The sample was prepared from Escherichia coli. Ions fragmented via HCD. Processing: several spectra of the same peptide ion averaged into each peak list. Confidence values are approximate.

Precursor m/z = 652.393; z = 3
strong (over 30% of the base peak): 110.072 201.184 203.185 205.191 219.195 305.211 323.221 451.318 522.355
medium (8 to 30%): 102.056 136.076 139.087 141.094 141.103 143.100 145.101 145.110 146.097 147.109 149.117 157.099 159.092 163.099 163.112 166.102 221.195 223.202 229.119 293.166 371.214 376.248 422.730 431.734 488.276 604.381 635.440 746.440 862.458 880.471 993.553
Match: (+304.21)-ATQSSTLVEVLAK(+304.21), probability 99%
PTMs: an iTRAQ 8-plex tag on the N-terminus and an iTRAQ 8-plex tag on K13
Calculated mass: 1954.1560 Da
Backbone bonds with an ion: 6 of 12
Species: Escherichia coli
Residues the ladder does not order: T2-T6, V8-V10
Ion assignments: 451.318 y1, 522.355 y2, 305.211 intact tag, 862.458 b6-H2O, 993.553 b7, 635.440 y3, 102.056 E immonium, 880.471 b6, 376.248 b1